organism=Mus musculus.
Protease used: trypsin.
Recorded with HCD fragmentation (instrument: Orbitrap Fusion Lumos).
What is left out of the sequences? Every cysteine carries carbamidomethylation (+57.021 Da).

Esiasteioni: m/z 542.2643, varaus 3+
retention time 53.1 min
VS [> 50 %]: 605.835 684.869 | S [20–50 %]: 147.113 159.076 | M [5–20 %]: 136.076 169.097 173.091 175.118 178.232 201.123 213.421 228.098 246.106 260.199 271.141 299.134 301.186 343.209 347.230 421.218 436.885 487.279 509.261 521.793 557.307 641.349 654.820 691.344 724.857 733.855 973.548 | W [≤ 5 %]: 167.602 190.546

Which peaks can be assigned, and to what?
[(605.835, "y11-H3PO4^2+"), (684.869, "y13-H3PO4^2+"), (159.076, "b2"), (147.113, "y1"), (654.820, "y11^2+"), (487.279, "y8^2+"), (733.855, "y13^2+"), (641.349, "y12-H3PO4^2+"), (228.098, "b3-H2O"), (521.793, "y9-H3PO4^2+"), (299.134, "b4-H2O"), (260.199, "y2"), (973.548, "y8"), (557.307, "y10-H3PO4^2+"), (347.230, "y3"), (724.857, "y13-H2O^2+"), (246.106, "b3"), (201.123, "int(IS)"), (169.097, "int(AP)")]

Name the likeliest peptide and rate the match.
SASAPAS(+79.97)PREMISLK, secure

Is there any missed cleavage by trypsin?
Number missed: 1, directly after R9.